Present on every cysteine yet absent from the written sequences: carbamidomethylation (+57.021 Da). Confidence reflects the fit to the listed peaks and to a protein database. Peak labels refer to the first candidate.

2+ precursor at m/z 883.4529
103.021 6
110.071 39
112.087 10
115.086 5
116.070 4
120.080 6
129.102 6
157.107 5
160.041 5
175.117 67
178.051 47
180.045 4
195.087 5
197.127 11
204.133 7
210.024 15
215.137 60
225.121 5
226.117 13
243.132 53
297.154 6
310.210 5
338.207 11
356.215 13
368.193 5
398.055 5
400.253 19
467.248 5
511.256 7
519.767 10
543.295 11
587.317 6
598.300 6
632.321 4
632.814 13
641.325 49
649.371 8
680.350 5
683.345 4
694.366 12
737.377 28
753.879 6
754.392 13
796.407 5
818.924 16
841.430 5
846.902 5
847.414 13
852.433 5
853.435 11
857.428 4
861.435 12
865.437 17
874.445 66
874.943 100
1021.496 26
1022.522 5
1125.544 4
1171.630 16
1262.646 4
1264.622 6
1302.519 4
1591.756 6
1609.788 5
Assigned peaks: y(1) +R (175.117) | y(6) (754.392) | y(8)++ +HF (519.767) | y(11)++ +SGV (641.325) | y(14)++ +LLE (818.924) | b(2) +EL (243.132) | b(3) +L (356.215) | b(8) (865.437) | b(14)++ (796.407) | y(1)-H2O (157.107) | y(4)-NH3 (543.295) | y(5)-NH3 (680.350) | y(6)-NH3 (737.377) | y(8)-NH3 (1021.496) | y(8)-NH3++ (511.256) | y(11)-NH3 (1264.622) | y(11)-H2O++ (632.321) | y(11)-NH3++ (632.814) | y(13)-NH3++ (753.879) | b(2)-H2O (225.121) | b(3)-H2O (338.207) | b(4)-H2O (467.248) | b(8)-H2O (847.414) | a(2) (215.137) | parent-H2O++ (874.445) | parent-NH3++ (874.943) | int. GH (195.087) | immonium H (110.071) | immonium R-NH3 (112.087) | immonium F (120.080)
Best hit: ELLESGVHFGHQTRR 99%
Molecular formula: C76H120N26O23
Calculated mass: 1764.9020 Da
Explained intensity: 70%
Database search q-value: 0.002
Neutral mass: 1764.891 Da

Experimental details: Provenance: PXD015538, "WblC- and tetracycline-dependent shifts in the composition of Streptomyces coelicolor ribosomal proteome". Biological source: Streptomyces coelicolor A3(2). Conditions of this sample: strain: A3(2); material: 70S ribosome fraction; genotype: wblC deletion mutant; treatment: tetracycline; dose: 0.25 µg/ml; time: 2 h. Protease used: trypsin. Fragmentation was carried out by HCD, with Q Exactive as the instrument.